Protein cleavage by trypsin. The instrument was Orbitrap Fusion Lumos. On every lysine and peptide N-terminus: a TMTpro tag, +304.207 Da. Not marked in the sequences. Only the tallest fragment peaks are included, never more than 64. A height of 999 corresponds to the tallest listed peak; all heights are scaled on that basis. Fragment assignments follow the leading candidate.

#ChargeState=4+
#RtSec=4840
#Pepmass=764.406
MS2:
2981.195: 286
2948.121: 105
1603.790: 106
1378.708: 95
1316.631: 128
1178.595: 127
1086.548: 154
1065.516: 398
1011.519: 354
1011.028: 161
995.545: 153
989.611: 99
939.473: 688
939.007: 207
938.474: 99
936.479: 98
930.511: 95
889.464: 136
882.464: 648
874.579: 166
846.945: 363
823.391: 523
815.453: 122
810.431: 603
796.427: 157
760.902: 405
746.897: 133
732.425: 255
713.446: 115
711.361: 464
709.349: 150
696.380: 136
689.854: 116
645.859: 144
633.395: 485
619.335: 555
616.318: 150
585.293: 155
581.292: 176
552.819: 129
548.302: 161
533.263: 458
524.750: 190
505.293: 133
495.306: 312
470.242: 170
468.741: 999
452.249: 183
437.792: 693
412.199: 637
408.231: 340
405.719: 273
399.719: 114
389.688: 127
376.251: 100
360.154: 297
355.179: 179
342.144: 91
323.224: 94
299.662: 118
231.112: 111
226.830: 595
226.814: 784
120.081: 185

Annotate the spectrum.
* 874.58 = y5+
* 437.79 = y5++
* 989.61 = y6+ +N(+0.98)
* 495.31 = y6++
* 552.82 = y7++ +D
* 645.86 = y8++ +W
* 696.38 = y9++ +T
* 760.90 = y10++ +E
* 796.43 = y11++ +A
* 846.95 = y12++ +T
* 882.46 = y13++ +A
* 939.01 = y14++ +L
* 995.55 = y15++ +L
* 619.34 = y19++++
* 452.25 = b1+ +M(+15.99)
* 581.29 = b2+ +E
* 709.35 = b3+ +Q
* 823.39 = b4+ +N
* 936.48 = b5+ +L
* 1065.52 = b6+ +E
* 1178.60 = b7+ +L

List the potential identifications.
M(+15.99)EQNLELLATAETWDN(+0.98)GKPIR (0.99)